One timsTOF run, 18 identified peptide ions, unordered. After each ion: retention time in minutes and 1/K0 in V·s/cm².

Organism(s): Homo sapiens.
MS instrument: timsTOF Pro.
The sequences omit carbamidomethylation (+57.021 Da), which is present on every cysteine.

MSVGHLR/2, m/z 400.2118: 19.4 min, 1/K0 0.780
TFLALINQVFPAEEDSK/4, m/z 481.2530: 49.4 min, 1/K0 0.769
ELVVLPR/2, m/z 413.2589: 49.1 min, 1/K0 0.775
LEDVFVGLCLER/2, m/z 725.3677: 79.8 min, 1/K0 0.992
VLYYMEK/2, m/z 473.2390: 38.2 min, 1/K0 0.815
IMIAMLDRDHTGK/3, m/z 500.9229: 42.0 min, 1/K0 0.787
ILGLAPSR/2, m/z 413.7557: 41.6 min, 1/K0 0.783
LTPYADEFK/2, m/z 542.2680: 44.1 min, 1/K0 0.879
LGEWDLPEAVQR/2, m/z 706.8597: 65.2 min, 1/K0 0.975
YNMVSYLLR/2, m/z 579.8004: 70.7 min, 1/K0 0.912
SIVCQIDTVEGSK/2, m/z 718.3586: 47.1 min, 1/K0 0.970
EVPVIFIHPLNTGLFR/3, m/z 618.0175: 89.3 min, 1/K0 0.907
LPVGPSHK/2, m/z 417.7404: 14.8 min, 1/K0 0.770
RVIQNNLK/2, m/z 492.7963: 11.1 min, 1/K0 0.852
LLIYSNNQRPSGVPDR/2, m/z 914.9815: 42.2 min, 1/K0 1.142
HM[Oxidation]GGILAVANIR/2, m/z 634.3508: 46.5 min, 1/K0 0.964
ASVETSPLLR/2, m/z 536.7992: 41.4 min, 1/K0 0.868
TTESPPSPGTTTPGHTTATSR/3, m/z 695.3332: 25.5 min, 1/K0 0.877